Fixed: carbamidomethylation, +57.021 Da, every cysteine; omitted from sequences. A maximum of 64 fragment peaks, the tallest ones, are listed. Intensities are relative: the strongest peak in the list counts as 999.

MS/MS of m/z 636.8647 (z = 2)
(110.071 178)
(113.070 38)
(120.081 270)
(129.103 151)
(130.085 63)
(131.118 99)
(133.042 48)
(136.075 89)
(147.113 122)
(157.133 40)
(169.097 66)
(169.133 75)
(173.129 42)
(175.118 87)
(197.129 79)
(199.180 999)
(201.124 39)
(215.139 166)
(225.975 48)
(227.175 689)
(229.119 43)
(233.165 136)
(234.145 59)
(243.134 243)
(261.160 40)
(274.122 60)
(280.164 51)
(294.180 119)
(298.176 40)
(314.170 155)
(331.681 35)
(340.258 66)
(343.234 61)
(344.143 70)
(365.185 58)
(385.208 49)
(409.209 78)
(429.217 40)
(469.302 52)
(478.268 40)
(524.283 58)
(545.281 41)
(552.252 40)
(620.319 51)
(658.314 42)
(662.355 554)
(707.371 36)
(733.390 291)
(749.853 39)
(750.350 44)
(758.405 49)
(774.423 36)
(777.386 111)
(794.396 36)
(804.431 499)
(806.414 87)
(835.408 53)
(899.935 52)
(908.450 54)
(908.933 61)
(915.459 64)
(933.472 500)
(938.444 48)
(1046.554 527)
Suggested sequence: LIIEAAPSLMSK
Posterior probability: 99%
Calculated monoisotopic mass: 1271.7159 Da; Precursor error: -0.8 ppm; Share of listed intensity explained: 69%; Bond coverage: 9 of 11; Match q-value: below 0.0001; Neutral mass: 1271.715 Da
Annotation:
- y1-H2O+, 129.103
- y1-NH3+, 130.085
- y1+, 147.113
- int AP, 169.097
- int SL-CO, 173.129
- a2+, 199.180
- int SL, 201.124
- int IE-CO, 215.139
- b2+, 227.175
- y2+, 234.145
- int IE, 243.134
- int PSL-H2O, 280.164
- int PSL, 298.176
- int IEA, 314.170
- y6++, 331.681
- b3+, 340.258
- y3+, 365.185
- int IEAA, 385.208
- int PSLM, 429.217
- b4+, 469.302
- y4+, 478.268
- y6+, 662.355
- y7+, 733.390
- y8+, 804.431
- y9-H2O+, 915.459
- y9+, 933.472
- y10+, 1046.554

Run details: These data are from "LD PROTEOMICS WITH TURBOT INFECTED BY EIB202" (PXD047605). The sample originates from Scophthalmus maximus. Liver homogenised in sucrose buffer, lipid droplets purified by ultracentrifugation and washing, proteins extracted; 4D label-free LC-MS/MS on Q Exactive HF. The peptides result from digestion with trypsin. Acquisition details: instrument Q Exactive HF, fragmentation HCD.